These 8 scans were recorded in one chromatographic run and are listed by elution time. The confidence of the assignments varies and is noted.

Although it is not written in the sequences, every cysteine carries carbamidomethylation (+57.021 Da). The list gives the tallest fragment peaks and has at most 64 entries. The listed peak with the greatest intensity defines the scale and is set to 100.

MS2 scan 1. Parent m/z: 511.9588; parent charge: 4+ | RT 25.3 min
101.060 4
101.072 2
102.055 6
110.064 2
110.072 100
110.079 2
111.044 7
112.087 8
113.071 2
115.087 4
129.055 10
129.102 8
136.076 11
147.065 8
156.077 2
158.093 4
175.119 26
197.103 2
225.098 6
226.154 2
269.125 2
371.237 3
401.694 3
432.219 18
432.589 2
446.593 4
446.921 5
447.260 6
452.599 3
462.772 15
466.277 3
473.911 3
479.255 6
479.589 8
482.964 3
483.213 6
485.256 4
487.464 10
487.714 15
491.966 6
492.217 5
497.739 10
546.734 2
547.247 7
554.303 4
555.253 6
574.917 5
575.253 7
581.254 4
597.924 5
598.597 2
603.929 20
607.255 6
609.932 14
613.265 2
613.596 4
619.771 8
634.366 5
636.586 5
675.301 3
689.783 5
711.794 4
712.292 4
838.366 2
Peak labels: no ion series assigned
First choice: no reliable match

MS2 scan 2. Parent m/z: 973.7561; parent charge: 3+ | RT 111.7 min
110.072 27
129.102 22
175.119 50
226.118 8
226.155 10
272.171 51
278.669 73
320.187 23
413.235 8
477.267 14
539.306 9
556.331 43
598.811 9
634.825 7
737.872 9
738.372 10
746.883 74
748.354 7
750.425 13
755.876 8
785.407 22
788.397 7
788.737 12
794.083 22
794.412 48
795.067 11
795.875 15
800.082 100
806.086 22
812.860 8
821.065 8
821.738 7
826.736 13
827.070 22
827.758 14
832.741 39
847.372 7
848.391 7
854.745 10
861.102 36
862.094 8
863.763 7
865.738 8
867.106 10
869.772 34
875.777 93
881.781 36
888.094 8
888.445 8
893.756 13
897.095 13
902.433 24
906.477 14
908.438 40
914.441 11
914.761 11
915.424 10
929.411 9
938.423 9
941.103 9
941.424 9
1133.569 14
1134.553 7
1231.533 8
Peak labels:
y1	175.119
y4^2	278.669
y5-98^2	320.187
y7-98^2	413.235
y8-98^2	477.267
y4-17	539.306
y4	556.331
y10-98^2	598.811
y13-98^2	746.883
y13^2	795.875
prec-98^3	941.103
b12-98	1231.533
First choice: SGT[Phospho]PPRQGSITS[Phospho]PQANEQSVT[Phospho]PQRR, toss-up; alternatively S[Phospho]GTPPRQGSITS[Phospho]PQANEQSVT[Phospho]PQRR, long shot; alternatively S[Phospho]GT[Phospho]PPRQGSITSPQANEQSVT[Phospho]PQRR, long shot; alternatively SGTPPRQGS[Phospho]ITS[Phospho]PQANEQSVT[Phospho]PQRR, long shot
The site of the modification is ambiguous.

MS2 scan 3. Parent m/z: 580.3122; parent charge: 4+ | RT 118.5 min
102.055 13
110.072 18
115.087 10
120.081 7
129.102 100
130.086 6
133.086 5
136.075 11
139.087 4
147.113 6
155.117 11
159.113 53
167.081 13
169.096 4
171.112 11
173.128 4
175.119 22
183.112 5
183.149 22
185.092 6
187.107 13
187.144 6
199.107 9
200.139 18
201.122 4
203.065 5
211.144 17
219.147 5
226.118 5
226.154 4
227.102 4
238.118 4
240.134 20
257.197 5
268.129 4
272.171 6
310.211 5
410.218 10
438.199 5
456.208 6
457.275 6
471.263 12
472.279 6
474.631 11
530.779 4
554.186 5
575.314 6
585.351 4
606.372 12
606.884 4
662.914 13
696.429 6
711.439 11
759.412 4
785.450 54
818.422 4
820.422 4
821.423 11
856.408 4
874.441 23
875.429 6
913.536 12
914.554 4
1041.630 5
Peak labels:
a2	171.112
y1	175.119
b2	199.107
y2	272.171
int(PLV)	310.211
b5-98	456.208
y8^2	457.275
y13^3	474.631
b5	554.186
y5	575.314
y11^2	606.372
y12^2	662.914
y13^2	711.439
y7	785.450
y8	913.536
y9	1041.630
First choice: TPTSS[Phospho]PASSPLVAKKPLTTTPR isolated at M+1, toss-up; alternatively TPTS[Phospho]SPASSPLVAKKPLTTTPR isolated at M+1, long shot; alternatively TPT[Phospho]SSPASSPLVAKKPLTTTPR isolated at M+1, long shot; alternatively TPTSSPASS[Phospho]PLVAKKPLTTTPR isolated at M+1, long shot
The site of the modification is ambiguous.
From protein: Ribosomal RNA processing protein 1 homolog B (RRP1B, Q14684)

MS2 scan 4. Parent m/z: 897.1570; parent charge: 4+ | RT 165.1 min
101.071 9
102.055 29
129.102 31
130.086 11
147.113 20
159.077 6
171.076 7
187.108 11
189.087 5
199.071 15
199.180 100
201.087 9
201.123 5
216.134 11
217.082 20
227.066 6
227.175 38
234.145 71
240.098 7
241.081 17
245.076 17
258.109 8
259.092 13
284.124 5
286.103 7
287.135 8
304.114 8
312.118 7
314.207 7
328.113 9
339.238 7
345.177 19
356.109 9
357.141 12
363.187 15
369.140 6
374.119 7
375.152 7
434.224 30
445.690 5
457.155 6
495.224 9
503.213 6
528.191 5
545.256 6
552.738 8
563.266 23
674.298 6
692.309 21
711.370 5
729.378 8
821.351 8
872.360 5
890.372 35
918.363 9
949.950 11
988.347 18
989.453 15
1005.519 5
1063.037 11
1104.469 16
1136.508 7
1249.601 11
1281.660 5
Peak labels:
imm Q	101.071
imm E	102.055
y1-18	129.102
y1-17	130.086
y1	147.113
int(SA)	159.077
int(SE-28)	189.087
int(SE-18)	199.071
a2	199.180
int(EA)	201.087
int(LS)	201.123
y2-18	216.134
int(SE)	217.082
int(DE-18)	227.066
b2	227.175
y2	234.145
int(EQ-18)	240.098
int(EE-18)	241.081
int(DE)	245.076
int(EQ)	258.109
int(EE)	259.092
int(SES-18)	286.103
int(SAQ)	287.135
int(SES)	304.114
b3	314.207
int(PLK)	339.238
y3-18	345.177
int(DEE-18)	356.109
y3	363.187
int(DEE)	374.119
int(SESA)	375.152
y4	434.224
y8-98^2	445.690
y9-98^2	495.224
y5-18	545.256
y10-98^2	552.738
y5	563.266
y6-18	674.298
y6	692.309
b7-18	711.370
b7	729.378
y7	821.351
y8-98	890.372
y8	988.347
b18^2	1005.519
b19^2	1063.037
y10-98	1104.469
b22^2	1249.601
First choice: LLSESAQPLKKVEEEQEADEEDVS[Phospho]EEEAESK isolated at M+1, near certain
Mods: phosphorylation on S24
Bond coverage: 14 of 30
From protein: Thioredoxin-related transmembrane protein 1 (TMX1, Q9H3N1)
Order not fixed by the main ion series: E4-Q7, P8-A18, E20-D22

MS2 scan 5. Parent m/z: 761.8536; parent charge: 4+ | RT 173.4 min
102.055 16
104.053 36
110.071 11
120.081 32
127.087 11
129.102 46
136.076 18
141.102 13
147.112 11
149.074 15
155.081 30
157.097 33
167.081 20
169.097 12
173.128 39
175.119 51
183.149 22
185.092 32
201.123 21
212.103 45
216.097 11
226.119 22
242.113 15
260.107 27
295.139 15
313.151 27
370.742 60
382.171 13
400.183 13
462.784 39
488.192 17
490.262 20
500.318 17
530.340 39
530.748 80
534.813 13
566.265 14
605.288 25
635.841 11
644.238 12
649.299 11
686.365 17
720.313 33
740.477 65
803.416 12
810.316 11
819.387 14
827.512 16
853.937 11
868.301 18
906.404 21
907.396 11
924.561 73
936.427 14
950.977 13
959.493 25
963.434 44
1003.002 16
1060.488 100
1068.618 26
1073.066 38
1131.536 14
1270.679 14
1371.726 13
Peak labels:
imm M	104.053
imm F	120.081
y1	175.119
int(GSP)	242.113
b2	260.107
int(PNT-18)	295.139
int(PNT)	313.151
y7^2	370.742
int(SPNT)	400.183
y9^2	462.784
b4	488.192
y5	530.340
y11^2	534.813
y13^2	635.841
b6-98	644.238
y14^2	686.365
y7	740.477
y16^2	803.416
y8	827.512
y17^2	853.937
y9	924.561
y19-17^2	950.977
y19^2	959.493
y20^2	1003.002
y11	1068.618
y13	1270.679
y14	1371.726
First choice: MQNNSS[Phospho]PSISPNTSFTSDGSPSPLGGIKR isolated at M+1, likely; alternatively MQNNS[Phospho]SPSISPNTSFTSDGSPSPLGGIKR isolated at M+1, long shot; alternatively MQNNSSPS[Phospho]ISPNTSFTSDGSPSPLGGIKR isolated at M+1, long shot
The site of the modification is ambiguous.
From protein: 5'-3' exoribonuclease 2 (XRN2, Q9H0D6)

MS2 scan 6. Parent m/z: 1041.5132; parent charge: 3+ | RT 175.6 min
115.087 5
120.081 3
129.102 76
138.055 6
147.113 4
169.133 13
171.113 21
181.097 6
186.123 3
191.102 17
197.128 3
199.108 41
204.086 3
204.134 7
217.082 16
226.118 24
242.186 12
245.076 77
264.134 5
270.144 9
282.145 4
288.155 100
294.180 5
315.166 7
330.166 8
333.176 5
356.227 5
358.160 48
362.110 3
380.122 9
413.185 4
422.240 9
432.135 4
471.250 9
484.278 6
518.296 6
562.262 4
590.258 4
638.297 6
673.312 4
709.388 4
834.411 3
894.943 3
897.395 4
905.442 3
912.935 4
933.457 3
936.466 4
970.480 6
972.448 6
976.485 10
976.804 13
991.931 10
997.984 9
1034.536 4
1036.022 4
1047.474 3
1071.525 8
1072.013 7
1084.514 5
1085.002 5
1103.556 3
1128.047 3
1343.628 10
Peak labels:
int(PV-28)	169.133
int(PT-28)	171.113
int(PT-18)	181.097
int(KG)	186.123
y2	191.102
int(PV)	197.128
int(PT)	199.108
a2	217.082
int(PQ)	226.118
b2	245.076
y3-18	270.144
y3	288.155
int(PVP)	294.180
a3	330.166
b3	358.160
int(PTT[Phospho]-18)	362.110
int(PTT[Phospho])	380.122
int(PPAM[Oxidation])	413.185
int(PQPV)	422.240
b4	471.250
y5	484.278
int(PTT[Phospho]PI)	590.258
int(PPAM[Oxidation]PQ)	638.297
y7	709.388
b17^2	936.466
y11-18	1103.556
First choice: DEILPTT[Phospho]PISEQKGGKPEPPAM[Oxidation]PQPVPTA isolated at M+1, toss-up; alternatively DEILPTTPIS[Phospho]EQKGGKPEPPAM[Oxidation]PQPVPTA isolated at M+1, long shot; alternatively DEILPT[Phospho]TPISEQKGGKPEPPAM[Oxidation]PQPVPTA isolated at M+1, long shot
The site of the modification is ambiguous.
From protein: Small ribosomal subunit protein uS3 (RPS3, P23396)

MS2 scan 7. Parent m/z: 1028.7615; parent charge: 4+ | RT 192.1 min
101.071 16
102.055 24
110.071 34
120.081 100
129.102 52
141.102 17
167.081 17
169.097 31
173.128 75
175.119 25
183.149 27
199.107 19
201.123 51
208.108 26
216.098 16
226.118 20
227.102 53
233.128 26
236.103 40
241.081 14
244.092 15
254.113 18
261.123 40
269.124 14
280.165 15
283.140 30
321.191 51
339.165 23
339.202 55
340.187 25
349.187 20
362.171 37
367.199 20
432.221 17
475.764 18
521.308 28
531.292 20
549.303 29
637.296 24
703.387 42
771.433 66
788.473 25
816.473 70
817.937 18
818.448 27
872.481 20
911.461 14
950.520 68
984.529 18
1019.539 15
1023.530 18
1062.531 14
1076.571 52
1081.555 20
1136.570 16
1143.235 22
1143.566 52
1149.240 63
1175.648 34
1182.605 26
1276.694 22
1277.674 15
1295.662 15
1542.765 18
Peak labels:
imm H	110.071
imm F	120.081
a2	173.128
y1	175.119
b2	201.123
y5-18^2	280.165
int(PYT)	362.171
y7	771.433
y8	872.481
y17^2	911.461
y9	1019.539
y31^3	1062.531
y10	1076.571
b22-17^2	1136.570
y33^3	1149.240
y11	1175.648
y12	1276.694
y30^2	1542.765
First choice: TVSS[Phospho]PIPYTPSPSSSRPISPGLSYASHTVGFTPPTSLTR isolated at M+2, long shot; alternatively TVSSPIPYT[Phospho]PSPSSSRPISPGLSYASHTVGFTPPTSLTR isolated at M+2, long shot; alternatively TVSSPIPYTPS[Phospho]PSSSRPISPGLSYASHTVGFTPPTSLTR isolated at M+2, long shot; alternatively TVSSPIPY[Phospho]TPSPSSSRPISPGLSYASHTVGFTPPTSLTR isolated at M+2, long shot
The site of the modification is ambiguous.

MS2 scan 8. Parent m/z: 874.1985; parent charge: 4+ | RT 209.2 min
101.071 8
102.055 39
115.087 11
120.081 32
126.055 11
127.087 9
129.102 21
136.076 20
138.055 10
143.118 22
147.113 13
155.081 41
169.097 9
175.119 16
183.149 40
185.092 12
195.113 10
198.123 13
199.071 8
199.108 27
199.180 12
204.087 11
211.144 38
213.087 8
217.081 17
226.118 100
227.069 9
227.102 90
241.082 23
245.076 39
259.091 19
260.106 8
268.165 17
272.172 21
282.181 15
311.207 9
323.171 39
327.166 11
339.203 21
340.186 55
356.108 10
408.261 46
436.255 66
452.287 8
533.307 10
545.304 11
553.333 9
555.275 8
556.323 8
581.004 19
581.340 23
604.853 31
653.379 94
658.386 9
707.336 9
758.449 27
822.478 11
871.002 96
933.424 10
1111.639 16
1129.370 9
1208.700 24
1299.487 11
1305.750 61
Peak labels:
imm E	102.055
y1-18	129.102
a2	143.118
y1	147.113
int(PGA)	226.118
b3	268.165
int(PLA)	282.181
int(PGAP)	323.171
int(LPGA)	339.203
int(PEL)	340.186
int(PGAPL)	436.255
b5	452.287
int(PGAPLP)	533.307
y5	545.304
b6	553.333
int(PLATGD)	555.275
y10^2	556.323
y17^3	581.004
y17^3 isotope	581.340
y11^2	604.853
y12^2	653.379
y6	658.386
y14^2	758.449
y16^2	822.478
y17^2	871.002
y10	1111.639
y11	1208.700
b12	1299.487
y12	1305.750
First choice: GIPLATGDT[Phospho]S[Phospho]PEPELLPGAPLPPPKEVINGNIK isolated at M+2, likely; alternatively GIPLAT[Phospho]GDTS[Phospho]PEPELLPGAPLPPPKEVINGNIK isolated at M+2, long shot
The site of the modification is ambiguous.
From protein: Eukaryotic translation initiation factor 3 subunit G (EIF3G, O75821)

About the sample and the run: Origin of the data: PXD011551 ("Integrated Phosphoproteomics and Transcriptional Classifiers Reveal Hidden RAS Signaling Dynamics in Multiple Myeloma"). Sample origin: Homo sapiens. The peptides come from proteins digested with trypsin. Which instrument and fragmentation? Q Exactive Plus and HCD.